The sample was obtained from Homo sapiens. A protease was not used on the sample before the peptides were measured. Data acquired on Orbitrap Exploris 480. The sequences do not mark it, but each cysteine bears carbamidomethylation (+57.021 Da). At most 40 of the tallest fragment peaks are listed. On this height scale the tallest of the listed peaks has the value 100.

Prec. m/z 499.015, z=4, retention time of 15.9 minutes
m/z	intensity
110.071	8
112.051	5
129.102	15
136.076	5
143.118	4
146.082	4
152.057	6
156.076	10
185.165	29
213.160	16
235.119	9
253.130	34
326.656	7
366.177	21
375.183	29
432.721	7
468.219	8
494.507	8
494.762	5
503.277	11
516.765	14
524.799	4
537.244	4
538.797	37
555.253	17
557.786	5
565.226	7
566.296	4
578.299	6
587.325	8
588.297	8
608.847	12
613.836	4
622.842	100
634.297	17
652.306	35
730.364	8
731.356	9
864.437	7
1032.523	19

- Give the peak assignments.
  * 156.076 = y1 +H
* 253.130 = y2 +P
* 468.219 = y5 +GSA
* 555.253 = y6 +S
* 652.306 = y7 +P
* 326.656 = y7^2
* 375.183 = y8^2 +P
* 213.160 = b2 +LV
* 503.277 = b10^2
* 538.797 = b11^2 +A
* 587.325 = b12^2 +P
* 622.842 = b13^2 +A
* 235.119 = y2-H2O
* 537.244 = y6-H2O
* 634.297 = y7-H2O
* 366.177 = y8-H2O^2
* 613.836 = b13-H2O^2
* 185.165 = a2
* 494.507 = precursor-H2O^4
* 110.071 = H immonium
* 494.762 = precursor-H2O^4 M+1

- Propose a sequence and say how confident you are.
  1) LVSSKPQAHGAPAPPSGSAPH - 99%

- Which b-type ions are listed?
  b2, b10, b11, b12 and b13.

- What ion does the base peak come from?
  m/z 622.842, ion b13^2, the first 13 residues (LVSSKPQAHGAPA), charge 2+.